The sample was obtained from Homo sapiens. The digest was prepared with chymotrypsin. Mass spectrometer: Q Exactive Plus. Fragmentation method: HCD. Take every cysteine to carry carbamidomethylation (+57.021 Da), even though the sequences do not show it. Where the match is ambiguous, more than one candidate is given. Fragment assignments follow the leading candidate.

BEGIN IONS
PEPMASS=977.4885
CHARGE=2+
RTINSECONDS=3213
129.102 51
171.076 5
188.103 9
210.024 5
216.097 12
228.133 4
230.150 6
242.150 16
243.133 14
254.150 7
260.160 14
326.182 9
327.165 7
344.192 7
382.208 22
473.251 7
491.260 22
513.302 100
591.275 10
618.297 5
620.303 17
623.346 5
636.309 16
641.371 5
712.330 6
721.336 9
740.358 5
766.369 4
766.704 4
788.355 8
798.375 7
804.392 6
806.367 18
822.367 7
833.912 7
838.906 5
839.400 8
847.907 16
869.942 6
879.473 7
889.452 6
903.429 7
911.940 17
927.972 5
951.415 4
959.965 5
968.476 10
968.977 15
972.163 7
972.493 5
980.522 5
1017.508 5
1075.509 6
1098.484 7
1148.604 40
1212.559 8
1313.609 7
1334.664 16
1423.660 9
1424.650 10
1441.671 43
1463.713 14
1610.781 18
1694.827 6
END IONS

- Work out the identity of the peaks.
  260.160 (y2), 513.302 (y5), 879.473 (y8), 980.522 (y9), 1148.604 (y11), 1334.664 (y13), 1463.713 (y14), 1610.781 (y15), 869.942 (y16^2), 216.097 (b2), 344.192 (b3), 491.260 (b4), 620.303 (b5), 806.367 (b7), 903.429 (b8), 1075.509 (b10), 1212.559 (b11), 1313.609 (b12), 1441.671 (b13), 721.336 (b13^2), 798.375 (b15^2), 1694.827 (b16), 847.907 (b16^2), 911.940 (b17^2), 242.150 (y2-H2O), 243.133 (y2-NH3), 326.182 (b3-H2O), 327.165 (b3-NH3), 473.251 (b4-H2O), 788.355 (b7-H2O), 1423.660 (b13-H2O), 1424.650 (b13-NH3), 712.330 (b13-H2O^2), 838.906 (b16-H2O^2), 839.400 (b16-NH3^2), 188.103 (a2), 968.476 (prec-H2O^2), 968.977 (prec-NH3^2), 228.133 (int VQ), 230.150 (int TK), 254.150 (int PGV), 382.208 (int QPGV), 636.309 (int PATHTQ)

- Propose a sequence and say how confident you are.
  NTKFEGEPATHTQPGVQL
Certainty: firm
Other contenders: none

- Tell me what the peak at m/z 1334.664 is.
  Ion y13 is the peak at m/z 1334.664: the last 13 residues (GEPATHTQPGVQL), charge 1+.

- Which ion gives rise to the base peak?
  Assignment for m/z 513.302: y5, i.e. the last 5 residues (PGVQL), charge 1+.